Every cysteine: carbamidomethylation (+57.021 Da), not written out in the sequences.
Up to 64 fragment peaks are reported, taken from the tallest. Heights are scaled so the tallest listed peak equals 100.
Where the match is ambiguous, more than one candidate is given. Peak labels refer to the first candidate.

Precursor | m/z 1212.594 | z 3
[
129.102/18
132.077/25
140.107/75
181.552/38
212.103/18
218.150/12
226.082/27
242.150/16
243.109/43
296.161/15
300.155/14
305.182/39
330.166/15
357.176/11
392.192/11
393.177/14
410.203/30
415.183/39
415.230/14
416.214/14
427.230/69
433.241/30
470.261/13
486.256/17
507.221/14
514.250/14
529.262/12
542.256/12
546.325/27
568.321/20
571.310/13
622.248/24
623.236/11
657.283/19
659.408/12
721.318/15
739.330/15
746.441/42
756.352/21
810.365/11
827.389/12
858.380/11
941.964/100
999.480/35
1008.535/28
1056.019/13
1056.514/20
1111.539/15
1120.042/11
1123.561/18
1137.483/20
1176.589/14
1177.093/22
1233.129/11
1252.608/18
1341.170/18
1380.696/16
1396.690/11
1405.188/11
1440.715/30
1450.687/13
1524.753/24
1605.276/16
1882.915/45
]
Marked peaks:
m/z 218.150: y2
m/z 305.182: y3
m/z 433.241: y4
m/z 546.325: y5
m/z 659.408: y6
m/z 746.441: y7
m/z 1008.535: y9
m/z 1123.561: y10
m/z 1252.608: y11
m/z 1380.696: y12
m/z 1524.753: y14
m/z 1882.915: y17
m/z 941.964: y17^2
m/z 999.480: y18^2
m/z 1056.019: y19^2
m/z 1120.042: y20^2
m/z 1176.589: y21^2
m/z 1233.129: y22^2
m/z 1341.170: y24^2
m/z 1405.188: y25^2
m/z 1440.715: y26^2
m/z 1605.276: y29^2
m/z 243.109: b2
m/z 427.230: b3
m/z 542.256: b4
m/z 657.283: b5
m/z 756.352: b6
m/z 827.389: b7
m/z 129.102: y1-H2O
m/z 415.230: y4-H2O
m/z 416.214: y4-NH3
m/z 1111.539: y20-NH3^2
m/z 1396.690: y25-NH3^2
m/z 226.082: b2-NH3
m/z 410.203: b3-NH3
m/z 739.330: b6-NH3
m/z 810.365: b7-NH3
m/z 212.103: internal-PN
m/z 242.150: internal-LQ
m/z 300.155: internal-K[Propionyl]D
m/z 330.166: internal-TDL
m/z 357.176: internal-QID
m/z 415.183: internal-K[Propionyl]DD
m/z 470.261: internal-DLLQ
m/z 514.250: internal-K[Propionyl]DDV
m/z 1056.514: y19^2 isotope
m/z 1177.093: y21^2 isotope
Candidates:
  NQK[Propionyl]DDVAQTDLLQIDPNFGSKEDFDSLLQSAK (0.90)
Modified residues: propionylation on K3 | Calculated mass: 3634.7639 Da | Explained intensity: 76% | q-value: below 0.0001 | Organism: Homo sapiens | Observed mass: 3634.760 Da | Order taken from the database: N1-Q2, T9-D10, P16-F18, G19-S20, F24-D25, A31-K32

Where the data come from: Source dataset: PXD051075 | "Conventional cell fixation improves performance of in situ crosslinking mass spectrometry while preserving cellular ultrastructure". The study's record names Escherichia coli and Homo sapiens. Live, formaldehyde-fixed or fixed+permeabilized A549 cells labeled with 1 mM NHS ester for 30 min, Tris-quenched, formaldehyde reversed by boiling, SP3 cleanup, trypsin digest, C18 ZipTip; nanoLC C18 50 cm, Orbitrap Eclipse DDA stepped HCD. Conditions of this sample: strain: A549; material: cells; treatment: 4% formaldehyde fixation; dose: 1 mM labeling reagent; time: 30 min labeling; medium: Ham's F-12K with 10% FBS. enzyme=trypsin. Fragmentation by HCD; spectra measured on Orbitrap Eclipse.